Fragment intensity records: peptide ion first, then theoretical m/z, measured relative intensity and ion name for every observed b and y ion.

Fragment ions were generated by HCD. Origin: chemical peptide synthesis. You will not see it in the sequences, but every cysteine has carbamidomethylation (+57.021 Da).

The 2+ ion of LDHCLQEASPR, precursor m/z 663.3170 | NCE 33
```
1097.516 : 10 y9;
1054.462 : 2 b9;
967.430 : 3 b8;
960.457 : 100 y8;
896.393 : 3 b7;
800.426 : 68 y7;
767.350 : 5 b6;
687.342 : 43 y6;
639.292 : 10 b5;
606.775 : 17 y10²⁺;
559.283 : 21 y5;
549.261 : 83 y9²⁺;
526.208 : 18 b4;
480.732 : 2 y8²⁺;
430.241 : 23 y4;
366.177 : 35 b3;
359.204 : 12 y3;
272.172 : 14 y2;
229.118 : 2 b2;
175.119 : 13 y1
```

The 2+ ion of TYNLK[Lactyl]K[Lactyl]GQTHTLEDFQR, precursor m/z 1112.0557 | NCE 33
```
1958.993 : 2 y15;
1773.865 : 3 b14;
1731.866 : 17 y13;
1531.750 : 55 y12;
1529.796 : 3 b12;
1416.712 : 3 b11;
1331.634 : 100 y11;
1274.612 : 13 y10;
1146.554 : 33 y9;
1045.506 : 36 y8;
980.000 : 9 y15²⁺;
922.979 : 8 y14²⁺;
908.447 : 39 y7;
892.477 : 6 b6;
866.437 : 9 y13²⁺;
807.400 : 23 y6;
766.379 : 12 y12²⁺;
694.315 : 18 y5;
692.361 : 16 b5;
666.321 : 4 y11²⁺;
565.273 : 26 y4;
492.245 : 24 b4;
450.246 : 54 y3;
379.161 : 61 b3;
303.178 : 9 y2;
265.118 : 28 b2;
175.119 : 26 y1
```

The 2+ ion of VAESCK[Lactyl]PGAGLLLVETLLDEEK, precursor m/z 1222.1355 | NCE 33
```
1696.937 : 100 y16;
1599.884 : 21 y15;
1471.825 : 29 y13;
1301.720 : 40 y11;
1188.636 : 43 y10;
1075.552 : 67 y9;
976.483 : 65 y8;
847.441 : 54 y7;
746.393 : 23 y6;
633.309 : 54 y5;
520.225 : 67 y4;
405.198 : 17 y3;
387.187 : 55 b4;
300.155 : 31 b3;
276.155 : 27 y2;
171.113 : 61 b2;
147.113 : 20 y1
```

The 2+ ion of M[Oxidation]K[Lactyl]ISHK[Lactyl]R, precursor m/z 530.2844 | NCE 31
```
912.526 : 10 y6;
712.410 : 73 y5;
599.326 : 100 y4;
548.275 : 4 b4;
512.294 : 18 y3;
461.243 : 13 b3;
456.767 : 11 y6²⁺;
443.229 : 5 b6²⁺;
375.235 : 14 y2;
356.709 : 6 y5²⁺;
348.159 : 31 b2;
300.167 : 5 y4²⁺;
175.119 : 20 y1
```

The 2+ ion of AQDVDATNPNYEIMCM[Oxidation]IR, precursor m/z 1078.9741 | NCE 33
```
815.353 : 6 b8;
600.262 : 12 b6;
529.225 : 13 b5;
435.238 : 8 y3;
414.198 : 6 b4;
315.130 : 100 b3;
288.203 : 6 y2;
200.103 : 48 b2;
175.119 : 30 y1
```

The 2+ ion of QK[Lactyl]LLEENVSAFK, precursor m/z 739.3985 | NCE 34
```
1349.731 : 5 y11;
1149.615 : 89 y10;
1036.531 : 100 y9;
927.478 : 5 b7;
923.447 : 89 y8;
813.435 : 3 b6;
794.404 : 47 y7;
684.393 : 3 b5;
665.362 : 28 y6;
555.350 : 5 b4;
551.319 : 17 y5;
452.250 : 72 y4;
442.266 : 28 b3;
365.218 : 26 y3;
329.182 : 57 b2;
294.181 : 53 y2;
147.113 : 42 y1
```

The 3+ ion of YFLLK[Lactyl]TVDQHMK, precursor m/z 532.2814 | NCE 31
```
1284.698 : 2 y10;
1171.614 : 30 y9;
1058.530 : 45 y8;
858.414 : 93 y7;
757.366 : 47 y6;
737.423 : 17 b5;
716.387 : 30 y11²⁺;
658.298 : 84 y5;
642.853 : 66 y10²⁺;
586.311 : 23 y9²⁺;
543.271 : 31 y4;
537.307 : 2 b4;
529.769 : 69 y8²⁺;
429.711 : 11 y7²⁺;
424.223 : 32 b3;
419.739 : 12 b6²⁺;
415.212 : 77 y3;
311.139 : 84 b2;
278.153 : 31 y2;
147.113 : 100 y1
```

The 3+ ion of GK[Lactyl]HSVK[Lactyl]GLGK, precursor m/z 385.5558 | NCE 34
```
838.442 : 5 b7;
781.420 : 3 b6;
760.456 : 5 y7;
581.304 : 15 b5;
574.356 : 31 y5;
482.236 : 31 b4;
449.261 : 5 y8²⁺;
395.204 : 37 b3;
374.240 : 70 y4;
317.218 : 21 y3;
287.682 : 5 y5²⁺;
258.145 : 28 b2;
241.622 : 3 b4²⁺;
204.134 : 100 y2;
198.106 : 4 b3²⁺;
159.113 : 11 y3²⁺;
147.113 : 45 y1
```

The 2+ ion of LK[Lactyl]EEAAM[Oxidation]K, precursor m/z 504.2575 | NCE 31
```
894.424 : 31 y7;
714.367 : 4 b6;
694.308 : 100 y6;
643.330 : 3 b5;
572.293 : 4 b4;
565.265 : 24 y5;
447.715 : 37 y7²⁺;
443.250 : 12 b3;
436.222 : 21 y4;
365.185 : 18 y3;
357.687 : 1 b6²⁺;
314.207 : 68 b2;
294.148 : 17 y2;
286.650 : 1 b4²⁺;
147.113 : 80 y1
```

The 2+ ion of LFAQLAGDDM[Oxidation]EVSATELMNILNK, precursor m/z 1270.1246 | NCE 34
```
1895.873 : 17 y17;
1332.719 : 13 y12;
1233.651 : 28 y11;
974.534 : 10 y8;
845.491 : 15 y7;
732.407 : 18 y6;
644.377 : 11 b6;
601.367 : 30 y5;
573.340 : 13 b5;
487.324 : 18 y4;
460.255 : 51 b4;
374.240 : 45 y3;
332.197 : 56 b3;
261.160 : 100 b2;
261.156 : 100 y2;
147.113 : 17 y1
```